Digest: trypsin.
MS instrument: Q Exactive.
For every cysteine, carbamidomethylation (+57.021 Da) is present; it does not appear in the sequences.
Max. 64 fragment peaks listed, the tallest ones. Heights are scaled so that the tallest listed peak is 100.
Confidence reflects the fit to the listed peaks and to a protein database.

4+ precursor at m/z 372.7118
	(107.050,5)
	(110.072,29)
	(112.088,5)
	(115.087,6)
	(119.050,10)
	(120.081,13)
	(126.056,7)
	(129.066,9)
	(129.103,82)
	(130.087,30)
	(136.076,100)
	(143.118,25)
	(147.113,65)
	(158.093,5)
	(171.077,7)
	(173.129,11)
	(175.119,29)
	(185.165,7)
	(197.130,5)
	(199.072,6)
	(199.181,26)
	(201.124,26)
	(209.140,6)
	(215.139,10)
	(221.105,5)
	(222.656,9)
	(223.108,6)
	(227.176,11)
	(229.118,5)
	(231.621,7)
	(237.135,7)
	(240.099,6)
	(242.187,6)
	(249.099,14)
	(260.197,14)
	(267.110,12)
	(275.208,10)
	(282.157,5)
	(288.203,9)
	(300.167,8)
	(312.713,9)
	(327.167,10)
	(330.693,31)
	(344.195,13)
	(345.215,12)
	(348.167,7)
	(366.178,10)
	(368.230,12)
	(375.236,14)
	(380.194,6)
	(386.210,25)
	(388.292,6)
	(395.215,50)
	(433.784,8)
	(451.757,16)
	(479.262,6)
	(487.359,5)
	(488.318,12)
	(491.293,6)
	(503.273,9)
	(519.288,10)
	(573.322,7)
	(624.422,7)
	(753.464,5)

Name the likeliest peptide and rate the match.
KTNYDIEHVIKK (almost certain, 99%)

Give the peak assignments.
m/z 110.072: immonium H
m/z 129.103: y1-H2O
m/z 130.087: y1-NH3
m/z 136.076: immonium Y
m/z 147.113: y1
m/z 275.208: y2
m/z 312.713: y5++
m/z 327.167: b3-NH3
m/z 344.195: b3
m/z 348.167: int EHV-H2O
m/z 366.178: int EHV
m/z 368.230: y6-H2O++
m/z 380.194: int IEH
m/z 388.292: y3
m/z 433.784: y7++
m/z 479.262: int IEHV
m/z 487.359: y4
m/z 491.293: y8++
m/z 624.422: y5
m/z 753.464: y6